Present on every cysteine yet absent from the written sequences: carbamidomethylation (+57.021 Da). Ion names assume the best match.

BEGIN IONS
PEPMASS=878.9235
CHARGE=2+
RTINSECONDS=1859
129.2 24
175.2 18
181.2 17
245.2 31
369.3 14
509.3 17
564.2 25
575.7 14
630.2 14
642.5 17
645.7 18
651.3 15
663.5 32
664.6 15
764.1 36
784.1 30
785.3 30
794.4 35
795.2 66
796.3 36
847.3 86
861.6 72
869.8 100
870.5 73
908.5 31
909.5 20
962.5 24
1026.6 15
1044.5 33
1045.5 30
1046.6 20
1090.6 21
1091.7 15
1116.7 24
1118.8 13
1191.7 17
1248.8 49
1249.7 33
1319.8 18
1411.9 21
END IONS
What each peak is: y6 (663.5), y9 +VTV (962.5), y10 +Q (1090.6), y11 +T (1191.7), y12 +G (1248.8), y13 +Y (1411.9), b2 +M[Oxidation]P (245.2), b4 +TY (509.3), b7 +GTQ (795.2), y1-18 (129.2), p-18(2+) (869.8), y6 isotope (664.6), b7 isotope (796.3), y10 isotope (1091.7), y12 isotope (1249.7)
Call: M[Oxidation]PTYGTQVTVQTESAK, fairly high
Molecular formula: C74H121N19O28S | Theoretical neutral mass: 1755.8349 Da | Precursor error: -1.4 ppm | Share of listed intensity explained: 41% | Bond coverage: 7 of 15 | Neutral mass: 1755.832 Da | Residues whose order the peaks leave open: M1-P2, V8-V10, Q11-K16

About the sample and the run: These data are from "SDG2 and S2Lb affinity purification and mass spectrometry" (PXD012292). Organism: Arabidopsis thaliana. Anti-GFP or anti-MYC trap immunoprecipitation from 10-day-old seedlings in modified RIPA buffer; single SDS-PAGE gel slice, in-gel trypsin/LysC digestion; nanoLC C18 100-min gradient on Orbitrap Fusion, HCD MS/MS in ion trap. Recorded for this sample: material: seedlings; time: 10 days old. Proteolytic enzyme: trypsin. Instrument: Orbitrap Fusion. Expect fragment mass errors of up to 0.5 m/z.